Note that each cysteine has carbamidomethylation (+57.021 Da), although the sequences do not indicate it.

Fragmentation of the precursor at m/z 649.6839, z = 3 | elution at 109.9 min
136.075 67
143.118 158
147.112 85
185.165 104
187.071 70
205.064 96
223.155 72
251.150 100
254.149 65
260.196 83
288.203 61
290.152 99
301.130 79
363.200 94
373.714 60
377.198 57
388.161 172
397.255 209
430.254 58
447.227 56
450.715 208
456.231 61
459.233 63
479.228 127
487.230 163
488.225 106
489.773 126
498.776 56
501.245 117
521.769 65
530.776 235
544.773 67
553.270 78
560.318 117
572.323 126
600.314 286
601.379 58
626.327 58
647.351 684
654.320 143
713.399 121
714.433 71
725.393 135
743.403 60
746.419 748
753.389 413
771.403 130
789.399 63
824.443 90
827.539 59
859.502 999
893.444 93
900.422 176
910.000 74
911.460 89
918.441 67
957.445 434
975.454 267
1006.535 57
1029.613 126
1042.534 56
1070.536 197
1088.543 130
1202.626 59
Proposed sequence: EGIDRTVM[Oxidation]GILVSYHIK, confident, 99%
Modified residues: oxidation on M8 | Monoisotopic mass: 1946.0295 Da | Precursor error: +0.2 ppm | Backbone bonds with an ion: 12 of 16 | From protein: S-arrestin (Sag, P20443) | Residues whose order the peaks leave open: E1-G2, D4-V7
Identified fragments: y7+ 859.502, y6+ 746.419, y5+ 647.351, b9-H2O+ 957.445, b7-H2O+ 753.389, b9+ 975.454, y3+ 397.255, b8-H2O++ 450.715, b10-H2O+ 1070.536, b8-H2O+ 900.422, internal-SYH 388.161, internal-VSYH 487.230, b6-H2O+ 654.320, b7+ 771.403, b10+ 1088.543, b9-H2O++ 479.228, y9+ 1029.613, y4+ 560.318, internal-SYHI 501.245, internal-HI 251.150, internal-M[Oxidation]G 205.064, y14++ 824.443, b9-CH4SO+ 911.460, y1+ 147.112, y2+ 260.196, internal-YH 301.130, b5-H2O+ 553.270, internal-HI-CO 223.155, b2+ 187.071, b8+ 918.441, b10++ 544.773, Imm-Y 136.075, a7+ 743.403, y6++ 373.714, y7++ 430.254, b7-H2O++ 377.198

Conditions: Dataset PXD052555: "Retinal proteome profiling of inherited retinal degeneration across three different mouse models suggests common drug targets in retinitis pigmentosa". The sample derives from Mus musculus. The proteins underwent trypsin digestion. Instrument = Q Exactive; fragmentation = HCD.